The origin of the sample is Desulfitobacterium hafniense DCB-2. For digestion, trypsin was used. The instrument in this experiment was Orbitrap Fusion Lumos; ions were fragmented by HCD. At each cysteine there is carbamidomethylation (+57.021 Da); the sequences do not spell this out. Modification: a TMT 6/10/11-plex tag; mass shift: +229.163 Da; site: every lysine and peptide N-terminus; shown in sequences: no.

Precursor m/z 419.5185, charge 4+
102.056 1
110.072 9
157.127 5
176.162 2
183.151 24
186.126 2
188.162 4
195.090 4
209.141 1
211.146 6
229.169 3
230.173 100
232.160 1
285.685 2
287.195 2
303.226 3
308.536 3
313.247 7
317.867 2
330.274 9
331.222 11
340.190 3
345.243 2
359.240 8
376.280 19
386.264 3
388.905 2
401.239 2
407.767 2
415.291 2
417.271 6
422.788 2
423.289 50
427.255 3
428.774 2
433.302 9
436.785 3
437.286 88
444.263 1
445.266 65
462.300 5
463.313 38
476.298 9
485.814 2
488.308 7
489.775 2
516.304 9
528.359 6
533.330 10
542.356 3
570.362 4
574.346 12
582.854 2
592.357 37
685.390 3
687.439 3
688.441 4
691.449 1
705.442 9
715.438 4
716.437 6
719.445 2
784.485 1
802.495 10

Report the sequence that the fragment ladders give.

With m/z 419.5185 and charge 4+, the precursor has a neutral mass of 1674.045 Da.

Series: y; read from: C-terminus; start: water plus a proton (19.018):
y1 376.280: +357.262 = K(+229.16)
y2 463.313: +87.033 = S
y3 592.357: +129.044 = E
y4 705.442: +113.085 = L/I
y5 802.495: +97.053 = P
Last y ion to whole peptide (MH+): 872.56 = a gap (residues unknown)

b ions in order from the N-terminus, measured from a proton (1.007):
b1 331.222: +330.215 = T with the terminal +229.16
b2 445.266: +114.044 = N
b3 516.304: +71.038 = A

Joining the ladders at b 516.304 and y 802.495: 357.26 = K(+229.16)

This spectrum was matched to TNAKPIESK, which has a computed mass of 1674.028 Da. Note that the steps do not separate L from I.

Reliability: 0.99
Assignments: immonium E (102.056), int(PI-CO) (183.151), int(PI) (211.146), cleaved tag (230.173), y2++ (232.160), a1 (303.226), b1 (331.222), int(PIE) (340.190), y1 (376.280), a2 (417.271), b2-H2O (427.255), b4-NH3++ (428.774), b4++ (437.286), b2 (445.266), y2 (463.313), b5++ (485.814), a3 (488.308), b3 (516.304), b6++ (542.356), y3-H2O (574.346), y3 (592.357), y4 (705.442), y5-H2O (784.485), y5 (802.495)